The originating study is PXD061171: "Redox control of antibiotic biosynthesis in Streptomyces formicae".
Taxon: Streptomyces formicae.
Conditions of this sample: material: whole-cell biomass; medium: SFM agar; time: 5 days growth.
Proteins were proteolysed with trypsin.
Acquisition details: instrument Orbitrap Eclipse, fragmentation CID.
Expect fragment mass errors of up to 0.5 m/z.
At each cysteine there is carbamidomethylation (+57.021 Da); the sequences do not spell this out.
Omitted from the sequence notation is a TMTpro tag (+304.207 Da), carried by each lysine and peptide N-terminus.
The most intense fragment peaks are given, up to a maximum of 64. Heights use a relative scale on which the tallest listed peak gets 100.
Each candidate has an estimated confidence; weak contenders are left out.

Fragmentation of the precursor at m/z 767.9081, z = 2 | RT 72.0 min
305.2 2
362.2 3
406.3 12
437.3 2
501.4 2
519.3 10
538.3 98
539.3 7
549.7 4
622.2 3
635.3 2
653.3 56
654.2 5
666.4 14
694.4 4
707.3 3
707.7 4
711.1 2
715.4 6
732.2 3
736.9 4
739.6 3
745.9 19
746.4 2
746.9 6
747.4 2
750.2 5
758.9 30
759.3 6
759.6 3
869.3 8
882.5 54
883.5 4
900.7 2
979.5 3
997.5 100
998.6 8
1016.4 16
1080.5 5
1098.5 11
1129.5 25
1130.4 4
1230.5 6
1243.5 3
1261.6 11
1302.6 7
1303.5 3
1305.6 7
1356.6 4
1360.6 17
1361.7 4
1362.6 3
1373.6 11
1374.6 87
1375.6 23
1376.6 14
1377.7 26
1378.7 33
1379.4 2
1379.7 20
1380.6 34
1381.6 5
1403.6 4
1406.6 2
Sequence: TLFTDDTYVR
Confidence: 0.99
Modified residues: only the fixed ones; Molecular formula: C63[13C]7H108N14[15N]2O22; Calculated mass: 1533.8000 Da; Intensity explained: 57%; Bond coverage: 8 of 9; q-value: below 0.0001; Protein: Uncharacterized protein (KY5_0716, A0A291Q2N8); Organism: Streptomyces formicae; Order taken from the database: T4-D5
Peak assignments:
y3	437.3
y4	538.3
y5	653.3
y7	869.3
y8	1016.4
y9	1129.5
b1	406.3
b2	519.3
b3	666.4
b5	882.5
b6	997.5
b7	1098.5
b8	1261.6
b9	1360.6
y5-H2O	635.3
y6-H2O	750.2
b2-H2O	501.4
b6-H2O	979.5
b7-H2O	1080.5
b8-H2O	1243.5
prec-H2O(2+)	758.9
y4 M+1	539.3
y5 M+1	654.2
b5 M+1	883.5
y9 M+1	1130.4
b9 M+1	1361.7